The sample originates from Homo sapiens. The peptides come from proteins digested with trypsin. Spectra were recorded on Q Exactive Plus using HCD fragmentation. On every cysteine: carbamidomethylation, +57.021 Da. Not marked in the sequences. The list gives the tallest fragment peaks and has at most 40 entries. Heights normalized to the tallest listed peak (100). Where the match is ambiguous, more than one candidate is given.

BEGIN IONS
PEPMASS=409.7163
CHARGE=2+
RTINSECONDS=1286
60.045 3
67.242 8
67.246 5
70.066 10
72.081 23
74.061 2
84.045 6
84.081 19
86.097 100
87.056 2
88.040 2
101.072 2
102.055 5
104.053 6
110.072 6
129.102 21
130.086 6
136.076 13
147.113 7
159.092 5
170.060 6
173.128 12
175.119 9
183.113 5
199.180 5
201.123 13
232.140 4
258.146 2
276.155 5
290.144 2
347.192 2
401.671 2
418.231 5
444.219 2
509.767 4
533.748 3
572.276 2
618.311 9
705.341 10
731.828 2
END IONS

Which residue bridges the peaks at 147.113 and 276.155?
The step is 129.042; glutamate (E) has residue mass 129.043 and matches it.

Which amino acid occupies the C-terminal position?
Residue: lysine (K).

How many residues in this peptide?
It contains 8 residues.

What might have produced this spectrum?
LSAEAAEK
Confidence in the match: 99%

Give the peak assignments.
y1 147.113, y2 276.155, y3 347.192, y4 418.231, y6 618.311, y7 705.341, b2 201.123, y1-H2O 129.102, y1-NH3 130.086, y2-H2O 258.146, b2-H2O 183.113, a2 173.128, imm. S 60.045, imm. E-H2O 84.045, imm. K-NH3 84.081, imm. L/I 86.097, imm. E 102.055